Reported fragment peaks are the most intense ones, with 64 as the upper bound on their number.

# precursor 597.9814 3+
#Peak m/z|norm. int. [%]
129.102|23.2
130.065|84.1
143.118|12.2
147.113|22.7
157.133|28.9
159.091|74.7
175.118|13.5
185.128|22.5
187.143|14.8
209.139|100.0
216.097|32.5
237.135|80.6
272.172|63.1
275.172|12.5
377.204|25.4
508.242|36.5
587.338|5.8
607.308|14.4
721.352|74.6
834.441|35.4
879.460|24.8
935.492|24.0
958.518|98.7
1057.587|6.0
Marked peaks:
mz,ion
147.113,y1
377.204,y3
508.242,y4
607.308,y5
721.352,y6
834.441,y7
935.492,y8
185.128,b2
958.518,b9
129.102,y1-H2O
157.133,a2
216.097,internal-SQ
159.091,imm W
ID: LASQLTGWTLNVMTEK
Conf.: 0.99
Mods: none
Precursor error: -0.7 ppm
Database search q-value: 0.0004
From protein: Transcription termination/antitermination protein NusA (nusA, Q88DV6)
Taxon: Pseudomonas putida
Order not fixed by the main ion series: L1-A2, S3-W8, T14-E15

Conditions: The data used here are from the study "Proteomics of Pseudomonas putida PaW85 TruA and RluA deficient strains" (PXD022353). Species sampled: Pseudomonas putida KT2440. The sample: strain: PaW85 (KT2440 isogenic); material: whole cells; genotype: wild type; medium: M9 glucose + casamino acids; time: mid-log phase. Peptides were produced with trypsin as the protease. Spectra from LTQ Orbitrap XL.